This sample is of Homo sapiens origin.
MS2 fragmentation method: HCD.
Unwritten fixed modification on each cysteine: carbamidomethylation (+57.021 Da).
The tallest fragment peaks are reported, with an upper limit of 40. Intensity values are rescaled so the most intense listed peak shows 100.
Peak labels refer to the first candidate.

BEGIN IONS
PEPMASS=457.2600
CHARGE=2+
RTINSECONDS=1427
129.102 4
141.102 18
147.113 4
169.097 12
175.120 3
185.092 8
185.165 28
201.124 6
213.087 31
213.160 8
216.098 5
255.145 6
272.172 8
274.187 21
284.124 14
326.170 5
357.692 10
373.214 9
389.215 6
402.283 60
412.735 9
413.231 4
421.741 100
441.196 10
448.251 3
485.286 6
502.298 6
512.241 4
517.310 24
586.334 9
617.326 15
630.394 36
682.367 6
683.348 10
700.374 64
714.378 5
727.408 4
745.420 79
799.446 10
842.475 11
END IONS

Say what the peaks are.
421.741 (y7++), 745.420 (y6), 402.283 (y3), 630.394 (y5), 213.087 (int PD), 517.310 (y4), 141.102 (a2), 284.124 (b3), 169.097 (b2), 842.475 (y7), 441.196 (int PDLD), 373.214 (y6++), 412.735 (y7-H2O++), 185.092 (int PD-CO), 326.170 (int PDL), 727.408 (y6-H2O), 512.241 (b5), 413.231 (y7-NH3++), 129.102 (y1-H2O), 147.113 (y1), 448.251 (precursor-H2O++)

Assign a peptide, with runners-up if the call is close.
  APDLDVRK (high, 99%)